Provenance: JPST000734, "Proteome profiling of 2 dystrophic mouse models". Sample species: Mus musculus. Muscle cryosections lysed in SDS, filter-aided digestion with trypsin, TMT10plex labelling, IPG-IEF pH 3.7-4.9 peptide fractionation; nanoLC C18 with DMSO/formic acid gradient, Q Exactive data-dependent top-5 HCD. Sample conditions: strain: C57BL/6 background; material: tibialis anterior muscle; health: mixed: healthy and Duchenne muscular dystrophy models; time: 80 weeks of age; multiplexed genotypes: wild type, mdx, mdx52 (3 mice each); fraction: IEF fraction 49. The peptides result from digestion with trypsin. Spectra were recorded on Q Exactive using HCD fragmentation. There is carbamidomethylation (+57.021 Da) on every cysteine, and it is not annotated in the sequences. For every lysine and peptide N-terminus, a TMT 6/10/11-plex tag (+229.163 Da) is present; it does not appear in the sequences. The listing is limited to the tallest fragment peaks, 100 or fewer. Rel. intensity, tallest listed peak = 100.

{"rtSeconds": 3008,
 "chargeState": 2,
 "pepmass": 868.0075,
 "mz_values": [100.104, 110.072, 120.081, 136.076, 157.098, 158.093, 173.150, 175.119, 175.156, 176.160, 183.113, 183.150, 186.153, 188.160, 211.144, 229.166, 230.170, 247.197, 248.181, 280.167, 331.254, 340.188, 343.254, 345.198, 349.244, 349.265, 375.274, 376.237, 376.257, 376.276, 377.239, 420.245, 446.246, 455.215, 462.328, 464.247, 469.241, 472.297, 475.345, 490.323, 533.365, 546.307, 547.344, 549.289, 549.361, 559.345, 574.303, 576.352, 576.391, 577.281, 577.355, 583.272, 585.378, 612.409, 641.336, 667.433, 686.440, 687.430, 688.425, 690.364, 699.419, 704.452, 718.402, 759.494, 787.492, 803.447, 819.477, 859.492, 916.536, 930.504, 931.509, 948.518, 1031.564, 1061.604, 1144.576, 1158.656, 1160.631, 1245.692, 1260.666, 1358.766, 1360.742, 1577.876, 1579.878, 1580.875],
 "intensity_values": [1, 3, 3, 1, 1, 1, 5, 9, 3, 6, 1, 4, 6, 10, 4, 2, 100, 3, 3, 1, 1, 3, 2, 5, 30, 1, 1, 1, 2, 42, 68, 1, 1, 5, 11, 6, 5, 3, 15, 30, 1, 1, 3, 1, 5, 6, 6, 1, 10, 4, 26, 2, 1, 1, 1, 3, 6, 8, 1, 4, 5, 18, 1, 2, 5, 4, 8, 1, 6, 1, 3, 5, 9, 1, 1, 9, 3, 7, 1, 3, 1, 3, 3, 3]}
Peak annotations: y1 = 376.276, y2 = 475.345, y3 = 576.391, y4 = 704.452, y5 = 819.477, y6 = 948.518, y7 = 1061.604, y8 = 1158.656, y9 = 1245.692, y10 = 1358.766, b1 = 377.239, b2 = 490.323, b3 = 577.355, b5 = 787.492, b6 = 916.536, b7 = 1031.564, b9 = 1260.666, y4-H2O = 686.440, y4-NH3 = 687.430, y6-H2O = 930.504, b3-H2O = 559.345, a1 = 349.244, a2 = 462.328, a3 = 549.361, a5 = 759.494, parent-NH3++ = 859.492, int. PL-CO = 183.150, int. PL = 211.144, int. PLE = 340.188, int. PLED = 455.215, int. PLEDQ = 583.272, F immonium = 120.081, whole tag = 230.170
Putative peptide: FISPLEDQTVK
Reliability: 0.99
Chemical formula: C74[13C]8H133N15[15N]2O23 | Monoisotopic mass: 1733.9969 Da | Intensity explained: 76% | Backbone bonds with an ion: 10 of 10 | Protein match: Titin (Ttn, A2ASS6)